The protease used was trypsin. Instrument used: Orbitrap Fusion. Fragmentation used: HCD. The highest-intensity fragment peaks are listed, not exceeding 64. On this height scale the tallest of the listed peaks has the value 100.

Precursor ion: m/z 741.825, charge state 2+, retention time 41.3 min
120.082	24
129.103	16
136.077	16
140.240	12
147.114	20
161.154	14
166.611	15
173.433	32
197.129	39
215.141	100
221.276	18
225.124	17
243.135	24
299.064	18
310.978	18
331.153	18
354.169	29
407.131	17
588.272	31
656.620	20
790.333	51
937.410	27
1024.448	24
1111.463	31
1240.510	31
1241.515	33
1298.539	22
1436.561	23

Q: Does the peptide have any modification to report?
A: None to report.

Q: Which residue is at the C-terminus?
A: Lysine, symbol K.

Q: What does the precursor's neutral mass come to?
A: That works out to 1481.635 Da: (m/z − 1.00728) × 2.

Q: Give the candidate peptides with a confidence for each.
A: EIESSFSDYDYK
Estimated probability: 0.99

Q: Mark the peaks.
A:
ion	m/z
F immonium	120.082
y1-H2O	129.103
Y immonium	136.077
y1	147.114
a2	215.141
b2-H2O	225.124
b2	243.135
b3-H2O	354.169
y4	588.272
y6	790.333
y7	937.410
y9	1111.463
y10	1240.510
y10 iso1	1241.515

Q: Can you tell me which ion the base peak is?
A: The signal at m/z 215.141 corresponds to a2, namely the first 2 residues (EI), charge 1+, minus CO.